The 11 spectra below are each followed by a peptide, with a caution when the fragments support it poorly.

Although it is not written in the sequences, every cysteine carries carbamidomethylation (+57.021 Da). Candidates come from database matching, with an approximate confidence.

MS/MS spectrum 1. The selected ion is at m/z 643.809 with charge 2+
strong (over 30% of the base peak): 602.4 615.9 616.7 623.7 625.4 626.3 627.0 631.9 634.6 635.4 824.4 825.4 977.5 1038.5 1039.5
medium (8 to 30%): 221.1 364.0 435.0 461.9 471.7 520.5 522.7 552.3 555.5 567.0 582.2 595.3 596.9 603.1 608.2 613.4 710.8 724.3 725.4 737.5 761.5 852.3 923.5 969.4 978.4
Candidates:
#1 TFDVCFEQLK (0.90)
Elemental formula: C58H87N13O18S
Cleavages seen: 3 of 9
Peak labels:
1038.5: y8
634.6: precursor-H2O 2+
824.4: y6
1039.5: y8 M+1
825.4: y6 M+1
364.0: b3
923.5: y7
221.1: a2

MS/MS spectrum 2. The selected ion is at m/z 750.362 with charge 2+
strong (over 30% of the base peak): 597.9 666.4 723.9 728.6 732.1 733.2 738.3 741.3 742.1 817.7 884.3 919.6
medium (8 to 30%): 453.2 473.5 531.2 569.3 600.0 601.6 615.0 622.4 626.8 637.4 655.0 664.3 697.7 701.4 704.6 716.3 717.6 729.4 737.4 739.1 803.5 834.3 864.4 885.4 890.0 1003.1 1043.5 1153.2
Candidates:
#1 ATEQWFASVEGFK (0.90)
Elemental formula: C70H98N16O21
Cleavages seen: 5 of 12
Peak labels:
741.3: precursor-H2O 2+
884.3: y8
666.4: y6
737.4: y7
600.0: y10 2+
664.3: y11 2+
834.3: b7
885.4: y8 M+1

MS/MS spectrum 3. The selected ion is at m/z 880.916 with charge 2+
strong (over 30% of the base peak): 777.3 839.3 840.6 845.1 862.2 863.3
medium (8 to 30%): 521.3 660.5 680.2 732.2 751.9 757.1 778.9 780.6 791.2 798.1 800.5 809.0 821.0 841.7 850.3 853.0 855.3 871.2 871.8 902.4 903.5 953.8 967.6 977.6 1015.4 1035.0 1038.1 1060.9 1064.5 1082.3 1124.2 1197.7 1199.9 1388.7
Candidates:
#1 VSTEYDSEESIFLNK (0.60)
Peak labels:
871.8: precursor-H2O 2+
850.3: y7
521.3: y4

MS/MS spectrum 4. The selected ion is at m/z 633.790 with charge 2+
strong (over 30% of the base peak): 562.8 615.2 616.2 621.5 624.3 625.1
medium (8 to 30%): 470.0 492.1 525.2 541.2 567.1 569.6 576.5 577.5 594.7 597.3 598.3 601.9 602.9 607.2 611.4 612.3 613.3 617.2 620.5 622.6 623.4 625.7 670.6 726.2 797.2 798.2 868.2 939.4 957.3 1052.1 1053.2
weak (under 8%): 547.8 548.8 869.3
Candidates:
#1 AAQQAADDWYK (0.99)
Elemental formula: C56H79N15O19
Cleavages seen: 6 of 10
Peak labels:
624.3: precursor-H2O 2+
562.8: y9 2+
797.2: y6
868.2: y7
470.0: b5
798.2: y6 M+1
611.4: y4
726.2: y5
541.2: b6
939.4: b9-H2O
957.3: b9
869.3: y7 M+1

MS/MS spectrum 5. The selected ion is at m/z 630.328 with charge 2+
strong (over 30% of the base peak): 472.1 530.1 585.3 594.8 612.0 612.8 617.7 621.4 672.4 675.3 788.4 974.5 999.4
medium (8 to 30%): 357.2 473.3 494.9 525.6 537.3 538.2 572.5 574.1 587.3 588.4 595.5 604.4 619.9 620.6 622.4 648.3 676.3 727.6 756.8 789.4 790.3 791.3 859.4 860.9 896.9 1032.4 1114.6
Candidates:
#1 DAVDAISDVLNK (0.99)
Elemental formula: C53H90N14O21
Cleavages seen: 7 of 11
Peak labels:
621.4: precursor-H2O 2+
675.3: y6
788.4: y7
974.5: y9
585.3: b6
999.4: b10
472.1: b5
672.4: b7
357.2: y3-NH3
676.3: y6 M+1
537.3: y10 2+
859.4: y8
588.4: y5
789.4: y7 M+1

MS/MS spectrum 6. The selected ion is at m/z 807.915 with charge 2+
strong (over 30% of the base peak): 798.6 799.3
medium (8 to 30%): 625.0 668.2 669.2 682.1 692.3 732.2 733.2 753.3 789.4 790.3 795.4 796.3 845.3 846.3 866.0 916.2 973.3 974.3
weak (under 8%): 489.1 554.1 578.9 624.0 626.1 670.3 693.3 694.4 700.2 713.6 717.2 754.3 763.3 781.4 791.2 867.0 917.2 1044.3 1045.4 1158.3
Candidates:
#1 QAEQNAGALGWQLTK (0.99)
Elemental formula: C70H111N21O23
Cleavages seen: 7 of 14
Peak labels:
798.6: precursor-H2O 2+
973.3: y9
732.2: y6
974.3: y9 M+1
733.2: y6 M+1
625.0: b6-NH3
845.3: y7
916.2: y8
682.1: b7-NH3
489.1: y4
1158.3: y11
1044.3: y10
554.1: b5-NH3
917.2: y8 M+1
624.0: b6-H2O
626.1: b6-NH3 M+1

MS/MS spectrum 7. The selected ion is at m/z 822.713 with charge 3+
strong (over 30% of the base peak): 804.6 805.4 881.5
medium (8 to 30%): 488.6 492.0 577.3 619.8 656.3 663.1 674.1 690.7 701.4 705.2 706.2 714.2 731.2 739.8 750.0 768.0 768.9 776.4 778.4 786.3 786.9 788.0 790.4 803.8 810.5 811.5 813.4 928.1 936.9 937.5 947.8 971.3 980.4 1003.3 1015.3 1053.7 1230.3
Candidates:
#1 SSSSASSPSPLDSTAATQVQDASER (0.90)
Elemental formula: C97H160N30O45
Cleavages seen: 8 of 24
Peak labels:
804.6: y7
881.5: b19 2+
739.8: y14 2+
768.0: b17 2+
786.3: y7-H2O
577.3: y5
1003.3: b21 2+
980.4: y19 2+
705.2: y6
778.4: b9

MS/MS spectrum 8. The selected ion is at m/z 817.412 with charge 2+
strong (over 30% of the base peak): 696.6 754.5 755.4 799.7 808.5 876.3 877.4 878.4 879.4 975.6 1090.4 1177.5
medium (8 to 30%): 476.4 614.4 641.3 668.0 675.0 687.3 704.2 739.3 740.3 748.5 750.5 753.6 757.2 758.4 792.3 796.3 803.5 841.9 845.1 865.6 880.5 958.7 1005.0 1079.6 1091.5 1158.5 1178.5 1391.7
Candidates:
#1 IETLSDVGDVESLEK (0.99)
Elemental formula: C69H116N16O29
Cleavages seen: 7 of 14
Peak labels:
808.5: precursor-H2O 2+
876.3: y8
1177.5: y11
1090.4: y10
877.4: y8 M+1
696.6: y13 2+
975.6: y9
1391.7: y13
1091.5: y10 M+1
740.3: b7-H2O
758.4: b7
476.4: y4
1158.5: b11
687.3: y6-NH3 or y13-H2O 2+
1178.5: y11 M+1
704.2: y6
641.3: b6-H2O

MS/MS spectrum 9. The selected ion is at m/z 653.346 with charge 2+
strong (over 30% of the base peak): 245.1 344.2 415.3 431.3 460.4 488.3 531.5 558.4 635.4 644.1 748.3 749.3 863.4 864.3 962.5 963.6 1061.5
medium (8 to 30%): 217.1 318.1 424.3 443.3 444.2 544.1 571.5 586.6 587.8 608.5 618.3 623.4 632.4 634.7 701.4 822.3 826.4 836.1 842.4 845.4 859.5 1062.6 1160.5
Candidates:
#1 MLVVDPYNNLK (0.99)
Elemental formula: C59H96N14O17S
Cleavages seen: 5 of 10
Peak labels:
863.4: y7
488.3: y4
748.3: y6
962.5: y8
531.5: y9 2+
1061.5: y9
749.3: y6 M+1
864.3: y7 M+1
558.4: b5
644.1: precursor-H2O 2+
344.2: b3
963.6: y8 M+1
245.1: b2
1062.6: y9 M+1
217.1: a2
443.3: b4
845.4: y7-H2O

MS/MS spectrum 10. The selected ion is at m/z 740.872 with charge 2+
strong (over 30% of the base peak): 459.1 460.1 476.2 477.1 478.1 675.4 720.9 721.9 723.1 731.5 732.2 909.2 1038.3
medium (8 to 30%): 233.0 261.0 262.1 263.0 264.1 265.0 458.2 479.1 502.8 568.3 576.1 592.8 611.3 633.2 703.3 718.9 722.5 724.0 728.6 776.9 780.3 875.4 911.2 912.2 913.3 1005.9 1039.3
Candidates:
#1 MPTLEEFGTNLTK (0.90)
Elemental formula: C65H105N15O22S
Cleavages seen: 6 of 12
Peak labels:
731.5: precursor-H2O 2+
1038.3: y9
675.4: y12 2+
909.2: y8
780.3: y7
1039.3: y9 M+1
633.2: y6
576.1: y5

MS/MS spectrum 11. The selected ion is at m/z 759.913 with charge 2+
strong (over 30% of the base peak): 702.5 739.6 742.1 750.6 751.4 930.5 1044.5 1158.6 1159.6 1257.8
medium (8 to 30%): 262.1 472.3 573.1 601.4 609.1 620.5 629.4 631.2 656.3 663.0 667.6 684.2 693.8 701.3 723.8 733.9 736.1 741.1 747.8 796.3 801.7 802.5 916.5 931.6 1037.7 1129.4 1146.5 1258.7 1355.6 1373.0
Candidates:
#1 FNVNNEVTEVLIK (0.99)
Elemental formula: C68H111N17O22
Cleavages seen: 9 of 12
Peak labels:
751.4: precursor-H2O 2+
1158.6: y10
702.5: y6
930.5: y8
1044.5: y9
1159.6: y10 M+1
1257.8: y11
1258.7: y11 M+1
801.7: y7
701.3: b6-NH3
629.4: y11 2+
262.1: b2
620.5: y11-H2O 2+
931.6: y8 M+1
1146.5: b10
1355.6: b12-NH3
601.4: y5
802.5: y7 M+1
1129.4: b10-NH3
472.3: y4

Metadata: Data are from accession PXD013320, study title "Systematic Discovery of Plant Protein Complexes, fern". Organism(s): Ceratopteris richardii. Protein cleavage by trypsin. Run on Orbitrap Fusion. Fragment m/z values are accurate only to about 0.5.